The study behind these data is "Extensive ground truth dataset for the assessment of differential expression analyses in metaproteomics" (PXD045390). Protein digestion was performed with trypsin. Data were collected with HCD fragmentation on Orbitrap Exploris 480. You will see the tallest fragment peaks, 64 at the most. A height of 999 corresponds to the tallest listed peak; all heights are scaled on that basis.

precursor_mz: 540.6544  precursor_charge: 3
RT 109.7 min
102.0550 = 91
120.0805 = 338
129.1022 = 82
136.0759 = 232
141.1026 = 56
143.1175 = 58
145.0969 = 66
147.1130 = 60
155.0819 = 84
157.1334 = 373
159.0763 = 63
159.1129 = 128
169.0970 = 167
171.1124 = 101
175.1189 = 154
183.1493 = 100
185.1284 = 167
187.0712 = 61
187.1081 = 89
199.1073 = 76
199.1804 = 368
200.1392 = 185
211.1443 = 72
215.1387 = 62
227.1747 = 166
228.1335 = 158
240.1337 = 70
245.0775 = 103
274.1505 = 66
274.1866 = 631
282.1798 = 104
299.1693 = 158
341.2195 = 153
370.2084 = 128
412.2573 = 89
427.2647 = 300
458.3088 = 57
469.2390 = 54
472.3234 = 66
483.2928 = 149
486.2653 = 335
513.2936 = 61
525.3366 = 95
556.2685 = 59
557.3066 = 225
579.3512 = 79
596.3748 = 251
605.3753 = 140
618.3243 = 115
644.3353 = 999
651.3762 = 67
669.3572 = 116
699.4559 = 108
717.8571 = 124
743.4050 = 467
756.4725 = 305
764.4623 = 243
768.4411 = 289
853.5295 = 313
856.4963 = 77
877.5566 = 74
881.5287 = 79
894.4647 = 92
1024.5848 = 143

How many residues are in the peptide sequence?
The peptide has 16 residues.

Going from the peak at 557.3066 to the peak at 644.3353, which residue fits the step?
A difference of 87.0287 is observed; it matches serine (S), residue mass 87.0320.

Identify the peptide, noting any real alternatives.
LINIAAPAIVSAPDVR (0.99)

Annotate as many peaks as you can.
644.3353 (y_6); 274.1866 (y_2); 743.4050 (y_7); 157.1334 (internal IA-CO); 199.1804 (a_2); 486.2653 (y_4); 596.3748 (b_6); 764.4623 (b_8); 557.3066 (y_5); 200.1392 (internal IN-CO); 169.0970 (internal AP); 185.1284 (internal IA); 227.1747 (b_2); 228.1335 (internal IN); 299.1693 (internal NIA); 175.1189 (y_1); 341.2195 (b_3); 1024.5848 (y_10); 370.2084 (internal NIAA); 159.1129 (internal VS-CO); 282.1798 (internal PAI); 525.3366 (b_5); 187.1081 (internal VS); 412.2573 (internal INIA); 579.3512 (b_6-NH3); 856.4963 (y_8); 877.5566 (b_9); 240.1337 (internal AAP); 159.0763 (internal SA); 141.1026 (internal AP-CO); 469.2390 (y_4-NH3)

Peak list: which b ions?
b2, b3, b5, b6, b8 and b9.

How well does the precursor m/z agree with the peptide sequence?
m/z (calc) = 540.6542; error = +0.4 ppm.

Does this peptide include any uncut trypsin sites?
No.